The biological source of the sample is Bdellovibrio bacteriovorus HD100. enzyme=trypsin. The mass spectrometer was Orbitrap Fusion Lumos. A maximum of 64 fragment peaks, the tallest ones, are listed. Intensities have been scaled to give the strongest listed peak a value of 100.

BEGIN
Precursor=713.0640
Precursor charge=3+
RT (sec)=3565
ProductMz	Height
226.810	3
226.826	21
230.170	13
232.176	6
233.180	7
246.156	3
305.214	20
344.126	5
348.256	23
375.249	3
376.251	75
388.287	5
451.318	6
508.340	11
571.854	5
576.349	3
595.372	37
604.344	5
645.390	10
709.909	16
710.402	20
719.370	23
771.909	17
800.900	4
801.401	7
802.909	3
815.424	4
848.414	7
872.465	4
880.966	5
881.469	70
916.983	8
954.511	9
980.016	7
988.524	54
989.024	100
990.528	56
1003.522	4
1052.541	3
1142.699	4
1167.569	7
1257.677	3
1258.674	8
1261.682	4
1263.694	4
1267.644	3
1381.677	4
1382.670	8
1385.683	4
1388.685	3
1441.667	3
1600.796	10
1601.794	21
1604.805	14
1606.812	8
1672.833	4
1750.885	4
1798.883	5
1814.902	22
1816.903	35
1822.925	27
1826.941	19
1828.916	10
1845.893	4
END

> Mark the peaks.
{"451.32": "y1", "508.34": "y2", "595.37": "y3", "710.40": "y4", "1142.70": "y5", "571.85": "y5++", "645.39": "y6++", "709.91": "y7++", "881.47": "y10++", "376.25": "b1", "604.34": "b3", "719.37": "b4", "848.41": "b5", "771.91": "b8++", "815.42": "b9++", "872.47": "y10-H2O++", "348.26": "a1", "576.35": "a3", "344.13": "internal-PMD", "1052.54": "internal-PMDEFK[TMTpro]", "305.21": "tag ion"}

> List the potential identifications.
[TMTpro]-APMDEFK[TMTpro]DSGK[TMTpro]
Confidence: 99%
Alternatives: none

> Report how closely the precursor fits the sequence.
The calculated m/z equals 713.0642; accordingly, the error equals -0.2 ppm.